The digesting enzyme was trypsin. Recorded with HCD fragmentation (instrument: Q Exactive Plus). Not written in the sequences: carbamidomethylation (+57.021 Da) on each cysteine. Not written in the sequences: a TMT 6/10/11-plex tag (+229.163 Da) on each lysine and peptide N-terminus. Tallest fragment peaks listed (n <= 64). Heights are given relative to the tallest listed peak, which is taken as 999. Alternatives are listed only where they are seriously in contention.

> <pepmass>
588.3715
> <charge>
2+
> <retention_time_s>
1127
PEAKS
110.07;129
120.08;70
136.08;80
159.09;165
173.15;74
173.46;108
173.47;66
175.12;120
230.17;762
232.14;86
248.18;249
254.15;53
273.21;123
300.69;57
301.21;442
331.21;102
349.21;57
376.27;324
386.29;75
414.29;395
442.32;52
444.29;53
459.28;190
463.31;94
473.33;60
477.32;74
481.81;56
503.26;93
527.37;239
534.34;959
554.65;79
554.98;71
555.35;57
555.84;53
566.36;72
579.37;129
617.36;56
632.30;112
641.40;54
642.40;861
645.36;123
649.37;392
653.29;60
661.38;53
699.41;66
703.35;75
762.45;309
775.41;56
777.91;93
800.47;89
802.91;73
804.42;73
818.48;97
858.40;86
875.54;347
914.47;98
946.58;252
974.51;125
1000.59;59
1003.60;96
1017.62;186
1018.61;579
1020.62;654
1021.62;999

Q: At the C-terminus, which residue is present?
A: It is lysine (K).

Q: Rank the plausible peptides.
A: ALLDGTK (99%)

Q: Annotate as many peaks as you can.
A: y3 at 534.34, b4 at 642.40, cleaved tag at 230.17, b1 at 301.21, b2 at 414.29, y4 at 649.37, y6 at 875.54, y1 at 376.27, y5 at 762.45, b3 at 527.37, prec-18^2+ at 579.37, a1 at 273.21, b6 at 800.47, a2 at 386.29, y2 at 477.32

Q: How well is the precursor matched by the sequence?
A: The m/z should be 588.3736 in theory, so the error is -3.6 ppm.

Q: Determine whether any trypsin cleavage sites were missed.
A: There are none.

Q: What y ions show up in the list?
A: y1, y2, y3, y4, y5 and y6.

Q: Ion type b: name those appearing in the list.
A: b1, b2, b3, b4 and b6.